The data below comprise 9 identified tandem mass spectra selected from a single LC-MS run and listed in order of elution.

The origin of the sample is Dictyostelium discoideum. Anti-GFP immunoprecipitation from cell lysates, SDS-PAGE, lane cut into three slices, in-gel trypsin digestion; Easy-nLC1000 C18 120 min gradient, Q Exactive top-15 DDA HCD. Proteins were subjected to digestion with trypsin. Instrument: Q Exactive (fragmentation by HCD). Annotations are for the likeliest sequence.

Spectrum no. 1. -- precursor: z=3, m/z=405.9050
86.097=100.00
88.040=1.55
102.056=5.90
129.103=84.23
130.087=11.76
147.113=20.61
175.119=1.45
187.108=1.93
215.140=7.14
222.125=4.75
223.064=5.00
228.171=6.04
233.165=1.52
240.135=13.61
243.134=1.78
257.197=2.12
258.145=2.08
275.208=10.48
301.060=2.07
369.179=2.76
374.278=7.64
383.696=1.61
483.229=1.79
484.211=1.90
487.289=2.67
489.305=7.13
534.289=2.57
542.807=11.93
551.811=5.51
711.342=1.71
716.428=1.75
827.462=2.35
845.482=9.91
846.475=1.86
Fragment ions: 147.113 (y1 +K), 275.208 (y2 +K), 374.278 (y3 +V), 489.305 (y4 +D), 716.428 (y6 +NL), 845.482 (y7 +E), 487.289 (y8^2+ +K), 551.811 (y9^2+ +E), 243.134 (b2 +IE), 129.103 (y1-H2O), 130.087 (y1-NH3), 257.197 (y2-H2O), 827.462 (y7-H2O), 542.807 (y9-H2O^2+), 215.140 (a2), 228.171 (internal-VK), 240.135 (internal-EK-H2O), 258.145 (internal-EK), 86.097 (L/I immonium), 88.040 (D immonium), 102.056 (E immonium)
Assignment: IEKENLDVKK
Match probability: 99%
Close rivals: -
Precursor error: +5.0 ppm
Cleavages seen: 8 of 9
Species: Dictyostelium discoideum

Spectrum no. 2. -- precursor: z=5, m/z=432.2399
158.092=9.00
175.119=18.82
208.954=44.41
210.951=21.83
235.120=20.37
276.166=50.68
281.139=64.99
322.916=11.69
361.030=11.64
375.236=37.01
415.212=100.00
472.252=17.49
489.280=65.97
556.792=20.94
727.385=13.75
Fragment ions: 175.119 (y1 +R), 276.166 (y2 +T), 375.236 (y3 +V), 489.280 (y4 +N), 727.385 (b12^2+), 158.092 (y1-NH3), 472.252 (y4-NH3), 235.120 (internal-PH)
Assignment: VKPHHYIHVLDNNTNVTR
Match probability: 90%
Close rivals: -
Precursor error: +18.1 ppm
Cleavages seen: 5 of 17
Species: Dictyostelium discoideum

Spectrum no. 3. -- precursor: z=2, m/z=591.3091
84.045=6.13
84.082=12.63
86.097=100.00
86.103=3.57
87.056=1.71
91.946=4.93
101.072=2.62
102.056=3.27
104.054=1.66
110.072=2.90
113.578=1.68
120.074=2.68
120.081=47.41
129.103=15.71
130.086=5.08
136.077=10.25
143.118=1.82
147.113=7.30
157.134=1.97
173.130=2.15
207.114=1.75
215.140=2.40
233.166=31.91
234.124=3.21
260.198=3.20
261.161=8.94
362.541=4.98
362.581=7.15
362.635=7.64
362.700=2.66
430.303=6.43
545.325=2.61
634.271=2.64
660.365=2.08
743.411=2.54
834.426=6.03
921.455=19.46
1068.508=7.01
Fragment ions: 147.113 (y1 +K), 260.198 (y2 +I), 430.303 (y4 +GI), 545.325 (y5 +D), 660.365 (y6 +D), 834.426 (y8 +SS), 921.455 (y9 +S), 1068.508 (y10 +F), 261.161 (b2 +IF), 129.103 (y1-H2O), 130.086 (y1-NH3), 233.166 (a2), 84.082 (K-NH3 immonium), 86.097 (L/I immonium), 120.081 (F immonium)
Assignment: IFSSSDDGIIK
Match probability: 99%
Close rivals: -
Precursor error: +5.1 ppm
Cleavages seen: 8 of 10
Species: Dictyostelium discoideum

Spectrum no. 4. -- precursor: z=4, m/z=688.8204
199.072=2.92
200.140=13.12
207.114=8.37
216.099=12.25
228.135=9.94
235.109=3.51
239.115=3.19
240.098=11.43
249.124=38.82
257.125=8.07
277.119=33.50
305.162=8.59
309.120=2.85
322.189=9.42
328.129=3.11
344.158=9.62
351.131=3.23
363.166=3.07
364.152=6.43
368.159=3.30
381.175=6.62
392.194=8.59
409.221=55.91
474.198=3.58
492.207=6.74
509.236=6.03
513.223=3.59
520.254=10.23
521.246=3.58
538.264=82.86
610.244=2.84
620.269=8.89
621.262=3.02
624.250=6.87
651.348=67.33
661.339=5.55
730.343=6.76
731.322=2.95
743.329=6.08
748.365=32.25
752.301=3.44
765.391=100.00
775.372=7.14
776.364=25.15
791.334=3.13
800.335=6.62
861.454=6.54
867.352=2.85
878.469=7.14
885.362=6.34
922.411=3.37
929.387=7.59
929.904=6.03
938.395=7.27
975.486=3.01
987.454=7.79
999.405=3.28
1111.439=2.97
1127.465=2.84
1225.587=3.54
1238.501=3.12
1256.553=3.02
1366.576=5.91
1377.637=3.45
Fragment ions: 322.189 (y2 +FR), 409.221 (y3 +S), 538.264 (y4 +E), 651.348 (y5 +L), 765.391 (y6 +N), 878.469 (y7 +I), 277.119 (b2 +FE), 364.152 (b3 +S), 492.207 (b4 +Q), 620.269 (b5 +Q), 305.162 (y2-NH3), 392.194 (y3-NH3), 520.254 (y4-H2O), 748.365 (y6-NH3), 861.454 (y7-NH3), 975.486 (y8-NH3), 474.198 (b4-H2O), 800.335 (b13-NH3^2+), 929.387 (b16-NH3^2+), 249.124 (a2), 200.140 (internal-NI-CO), 207.114 (internal-SF-CO), 216.099 (internal-SQ), 228.135 (internal-NI), 235.109 (internal-SF), 257.125 (internal-QQ), 344.158 (internal-SQQ), 513.223 (internal-NNFH)
Assignment: FESQQQQNNFHNNGSNINLESFR
Match probability: 90%
Close rivals: -
Precursor error: +5.1 ppm
Cleavages seen: 10 of 22
Species: Dictyostelium discoideum

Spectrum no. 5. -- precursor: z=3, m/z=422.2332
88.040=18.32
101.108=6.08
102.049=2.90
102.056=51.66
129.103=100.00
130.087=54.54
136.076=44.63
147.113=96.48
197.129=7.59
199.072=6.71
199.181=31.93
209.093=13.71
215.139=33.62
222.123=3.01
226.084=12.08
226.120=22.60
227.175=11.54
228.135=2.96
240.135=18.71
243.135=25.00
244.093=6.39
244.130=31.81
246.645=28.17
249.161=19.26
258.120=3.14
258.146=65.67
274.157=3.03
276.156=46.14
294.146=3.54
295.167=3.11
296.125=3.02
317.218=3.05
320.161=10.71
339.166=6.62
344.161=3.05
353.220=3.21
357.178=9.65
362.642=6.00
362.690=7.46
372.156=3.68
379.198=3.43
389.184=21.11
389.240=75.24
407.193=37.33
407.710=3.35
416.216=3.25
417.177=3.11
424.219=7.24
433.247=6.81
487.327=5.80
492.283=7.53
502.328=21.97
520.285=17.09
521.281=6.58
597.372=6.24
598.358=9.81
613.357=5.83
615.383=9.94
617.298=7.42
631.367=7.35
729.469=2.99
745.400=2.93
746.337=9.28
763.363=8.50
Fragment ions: 147.113 (y1 +K), 276.156 (y2 +E), 389.240 (y3 +L), 502.328 (y4 +L), 631.367 (y5 +E), 244.130 (b2 +DK), 407.193 (b3 +Y), 763.363 (b6 +INE), 129.103 (y1-H2O), 130.087 (y1-NH3), 258.146 (y2-H2O), 613.357 (y5-H2O), 226.120 (b2-H2O), 389.184 (b3-H2O), 617.298 (b5-NH3), 746.337 (b6-NH3), 88.040 (a1), 379.198 (a3), 199.181 (internal-LL-CO), 215.139 (internal-EL-CO), 226.084 (internal-NE-H2O), 227.175 (internal-LL), 228.135 (internal-IN), 243.135 (internal-EL), 244.093 (internal-NE), 339.166 (internal-INE-H2O), 357.178 (internal-INE), 101.108 (K immonium), 102.056 (E immonium), 136.076 (Y immonium)
Assignment: DKYINELLEK
Match probability: 99%
Close rivals: -
Precursor error: +5.3 ppm
Cleavages seen: 7 of 9
Species: Dictyostelium discoideum

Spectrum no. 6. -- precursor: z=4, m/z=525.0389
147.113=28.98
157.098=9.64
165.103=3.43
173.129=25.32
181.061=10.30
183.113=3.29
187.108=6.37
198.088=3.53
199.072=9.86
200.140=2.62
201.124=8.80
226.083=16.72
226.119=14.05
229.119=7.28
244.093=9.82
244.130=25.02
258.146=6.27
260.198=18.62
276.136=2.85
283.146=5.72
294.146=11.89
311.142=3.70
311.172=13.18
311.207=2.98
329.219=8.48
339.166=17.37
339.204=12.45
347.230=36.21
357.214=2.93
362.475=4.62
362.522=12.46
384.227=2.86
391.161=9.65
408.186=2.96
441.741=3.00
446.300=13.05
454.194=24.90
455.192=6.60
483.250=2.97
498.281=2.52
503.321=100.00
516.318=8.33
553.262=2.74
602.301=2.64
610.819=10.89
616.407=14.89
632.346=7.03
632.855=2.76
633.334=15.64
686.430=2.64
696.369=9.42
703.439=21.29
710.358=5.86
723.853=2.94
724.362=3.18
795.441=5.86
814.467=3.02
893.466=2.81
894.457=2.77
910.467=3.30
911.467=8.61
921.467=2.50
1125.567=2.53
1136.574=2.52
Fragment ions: 147.113 (y1 +K), 260.198 (y2 +I), 347.230 (y3 +S), 446.300 (y4 +V), 503.321 (y5 +G), 616.407 (y6 +L), 703.439 (y7 +S), 244.093 (b2 +EN), 329.219 (y3-H2O), 814.467 (y8-NH3), 226.083 (b2-H2O), 339.166 (b3-H2O), 454.194 (b4-H2O), 553.262 (b5-H2O), 910.467 (b16-H2O^2+), 157.098 (internal-GV), 173.129 (internal-SL-CO), 183.113 (internal-SL-H2O), 187.108 (internal-VS), 201.124 (internal-SL), 226.119 (internal-GVS-H2O), 229.119 (internal-LD), 244.130 (internal-GVS), 258.146 (internal-KE), 276.136 (internal-FQ), 283.146 (internal-YF-CO), 311.142 (internal-YF), 357.214 (internal-SLGV)
Assignment: ENLDVKKEYFQSLGVSIK
Match probability: 90%
Close rivals: -
Precursor error: +5.3 ppm
Cleavages seen: 8 of 17
Species: Dictyostelium discoideum

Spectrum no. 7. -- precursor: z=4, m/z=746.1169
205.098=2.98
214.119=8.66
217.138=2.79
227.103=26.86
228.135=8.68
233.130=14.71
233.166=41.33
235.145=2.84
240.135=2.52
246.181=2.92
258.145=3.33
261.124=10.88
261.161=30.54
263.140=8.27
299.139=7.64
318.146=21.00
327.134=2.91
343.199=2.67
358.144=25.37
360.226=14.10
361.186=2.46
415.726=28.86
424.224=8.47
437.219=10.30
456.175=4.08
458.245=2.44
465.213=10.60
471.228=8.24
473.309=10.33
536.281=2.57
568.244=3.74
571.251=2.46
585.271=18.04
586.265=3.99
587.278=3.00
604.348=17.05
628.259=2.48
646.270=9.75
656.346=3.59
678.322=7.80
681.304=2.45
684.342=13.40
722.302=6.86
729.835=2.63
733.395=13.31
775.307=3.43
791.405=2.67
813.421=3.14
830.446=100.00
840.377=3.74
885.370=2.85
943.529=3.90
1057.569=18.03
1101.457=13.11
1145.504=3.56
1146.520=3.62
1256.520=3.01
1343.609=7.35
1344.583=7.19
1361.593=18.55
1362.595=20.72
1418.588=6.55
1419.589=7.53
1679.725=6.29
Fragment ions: 246.181 (y2 +VK), 360.226 (y3 +N), 473.309 (y4 +I), 604.348 (y5 +M), 733.395 (y6 +E), 830.446 (y7 +P), 415.726 (y7^2+), 943.529 (y8 +L), 1057.569 (y9 +N), 261.161 (b2 +LF), 424.224 (b3 +Y), 1145.504 (b9), 1361.593 (b11 +SE), 681.304 (b11^2+), 729.835 (b12^2+ +P), 343.199 (y3-NH3), 813.421 (y7-NH3), 1344.583 (b11-NH3), 233.166 (a2), 205.098 (internal-GF), 214.119 (internal-VN), 227.103 (internal-EP), 228.135 (internal-NL), 233.130 (internal-PY-CO), 240.135 (internal-EK-H2O), 258.145 (internal-EK), 261.124 (internal-PY), 299.139 (internal-YY-CO), 318.146 (internal-PYG), 327.134 (internal-YY), 358.144 (internal-PEM), 361.186 (internal-FVN), 456.175 (internal-YYE), 458.245 (internal-MINV), 465.213 (internal-PYGF), 471.228 (internal-LPEM), 585.271 (internal-PEMIN), 678.322 (internal-PYGFVN), 684.342 (internal-PEMINV), 1362.595 (b11 isotope)
Assignment: LFYYEKEGDSEPYGFVNLPEMINVK
Match probability: 99%
Close rivals: -
Precursor error: +6.0 ppm
Cleavages seen: 13 of 24
Species: Dictyostelium discoideum

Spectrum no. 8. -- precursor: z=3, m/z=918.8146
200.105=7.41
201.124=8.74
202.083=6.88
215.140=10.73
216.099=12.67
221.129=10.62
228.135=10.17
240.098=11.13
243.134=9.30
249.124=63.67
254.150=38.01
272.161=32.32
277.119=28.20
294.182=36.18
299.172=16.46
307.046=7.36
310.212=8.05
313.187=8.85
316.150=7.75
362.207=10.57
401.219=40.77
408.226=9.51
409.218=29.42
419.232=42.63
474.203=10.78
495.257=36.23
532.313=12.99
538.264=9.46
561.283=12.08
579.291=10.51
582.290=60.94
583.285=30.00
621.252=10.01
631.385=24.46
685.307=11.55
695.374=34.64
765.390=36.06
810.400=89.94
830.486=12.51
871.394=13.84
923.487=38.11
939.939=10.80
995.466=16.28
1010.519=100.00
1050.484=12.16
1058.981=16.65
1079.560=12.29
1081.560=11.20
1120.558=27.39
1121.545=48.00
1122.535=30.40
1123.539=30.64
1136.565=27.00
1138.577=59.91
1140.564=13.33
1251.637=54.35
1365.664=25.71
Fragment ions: 294.182 (y2 +FK), 408.226 (y3 +N), 495.257 (y4 +S), 582.290 (y5 +S), 695.374 (y6 +L), 810.400 (y7 +D), 923.487 (y8 +I), 1010.519 (y9 +S), 1138.577 (y10 +Q), 272.161 (b3 +GIT), 419.232 (b4 +F), 532.313 (b5 +I), 631.385 (b6 +V), 830.486 (b8 +QA), 1120.558 (y10-H2O), 1121.545 (y10-NH3), 561.283 (y10-NH3^2+), 254.150 (b3-H2O), 401.219 (b4-H2O), 200.105 (internal-QA), 201.124 (internal-SI), 202.083 (internal-NS), 215.140 (internal-IT), 216.099 (internal-QS), 221.129 (internal-TF-CO), 228.135 (internal-VQ), 243.134 (internal-LE), 249.124 (internal-TF), 299.172 (internal-VQA), 313.187 (internal-QAL), 316.150 (internal-SID), 362.207 (internal-ITF)
Assignment: GITFIVQALEENSTLQSIDLSSNFK
Match probability: 99%
Close rivals: -
Precursor error: +3.5 ppm
Cleavages seen: 14 of 24
Species: Dictyostelium discoideum

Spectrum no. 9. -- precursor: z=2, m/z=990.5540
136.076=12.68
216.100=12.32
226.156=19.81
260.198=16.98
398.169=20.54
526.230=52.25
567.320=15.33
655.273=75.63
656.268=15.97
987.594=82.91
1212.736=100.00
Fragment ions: 260.198 (y2 +LK), 567.320 (y5 +SGY), 987.594 (y9), 1212.736 (y11 +PK), 398.169 (b4), 526.230 (b5 +Q), 655.273 (b6 +E), 216.100 (internal-SQ), 226.156 (internal-PK), 136.076 (Y immonium)
Assignment: [Gln->pyro-Glu]-QASQQELPKPPILSGYLK
Match probability: 90%
Close rivals: -
Precursor error: +10.4 ppm
Cleavages seen: 7 of 17
Species: Dictyostelium discoideum